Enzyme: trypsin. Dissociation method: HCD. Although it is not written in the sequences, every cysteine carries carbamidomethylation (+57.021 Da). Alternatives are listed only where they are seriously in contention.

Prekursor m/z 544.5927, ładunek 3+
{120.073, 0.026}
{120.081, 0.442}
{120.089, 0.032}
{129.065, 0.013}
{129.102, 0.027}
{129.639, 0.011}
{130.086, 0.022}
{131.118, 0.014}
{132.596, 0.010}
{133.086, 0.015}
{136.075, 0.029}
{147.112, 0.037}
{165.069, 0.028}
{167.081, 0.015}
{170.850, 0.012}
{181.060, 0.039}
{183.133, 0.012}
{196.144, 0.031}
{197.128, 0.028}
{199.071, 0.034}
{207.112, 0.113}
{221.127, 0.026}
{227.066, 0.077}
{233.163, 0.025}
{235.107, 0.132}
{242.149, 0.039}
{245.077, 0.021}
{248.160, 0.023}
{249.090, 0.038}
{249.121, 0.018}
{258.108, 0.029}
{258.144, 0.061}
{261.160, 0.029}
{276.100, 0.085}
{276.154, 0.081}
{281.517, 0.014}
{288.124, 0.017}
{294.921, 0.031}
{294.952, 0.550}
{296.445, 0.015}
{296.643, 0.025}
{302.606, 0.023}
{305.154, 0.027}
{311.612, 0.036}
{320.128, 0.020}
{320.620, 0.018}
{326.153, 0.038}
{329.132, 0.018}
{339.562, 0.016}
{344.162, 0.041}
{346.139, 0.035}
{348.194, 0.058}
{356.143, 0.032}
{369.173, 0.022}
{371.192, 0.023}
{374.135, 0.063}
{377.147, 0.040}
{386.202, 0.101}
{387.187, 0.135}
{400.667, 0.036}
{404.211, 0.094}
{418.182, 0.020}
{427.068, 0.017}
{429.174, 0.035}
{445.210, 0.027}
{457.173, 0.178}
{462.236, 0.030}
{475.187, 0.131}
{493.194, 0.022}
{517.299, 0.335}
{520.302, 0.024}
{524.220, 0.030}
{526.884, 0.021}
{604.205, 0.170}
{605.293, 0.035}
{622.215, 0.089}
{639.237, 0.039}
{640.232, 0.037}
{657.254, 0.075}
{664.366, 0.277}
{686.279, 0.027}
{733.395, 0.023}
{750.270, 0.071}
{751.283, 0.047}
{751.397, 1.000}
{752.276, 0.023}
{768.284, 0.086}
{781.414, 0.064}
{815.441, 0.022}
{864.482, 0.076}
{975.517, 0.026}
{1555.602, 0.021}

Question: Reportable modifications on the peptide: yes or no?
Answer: Yes. Modification entry: oxidation on M5.

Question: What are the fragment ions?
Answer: y1 at 147.112, y2 at 276.154, y3 at 404.211, y4 at 517.299, y5 at 664.366, y6 at 751.397, y7 at 864.482, b2 at 245.077, b4 at 493.194, b5 at 640.232, b6 at 768.284, y1-H2O at 129.102, y1-NH3 at 130.086, y2-H2O at 258.144, y3-H2O at 386.202, y3-NH3 at 387.187, y6-H2O at 733.395, y8-NH3 at 975.517, b2-H2O at 227.066, b3-H2O at 374.135, b4-H2O at 475.187, b5-H2O at 622.215, b6-H2O at 750.270, int SF-CO at 207.112, int FT-CO at 221.127, int FL-CO at 233.163, int SF at 235.107, int QI at 242.149, int TM(ox) at 249.090, int FT at 249.121, int QE at 258.108, int FL at 261.160, int M(ox)Q at 276.100, int ISF at 348.194, int LQE at 371.192, int TM(ox)Q at 377.147, int FTM(ox)Q at 524.220, F immonium at 120.081

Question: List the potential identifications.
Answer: EDFTM(ox)QISFLQEK (0.99)

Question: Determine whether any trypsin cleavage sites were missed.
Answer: Missed cleavages: none.

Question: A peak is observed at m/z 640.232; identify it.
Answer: The peak at m/z 640.232 is the ion b5, which here means the first 5 residues (EDFTM), charge 1+.

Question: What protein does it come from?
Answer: A-kinase anchor protein 9 (AKAP9, Q99996), residues 292 to 304.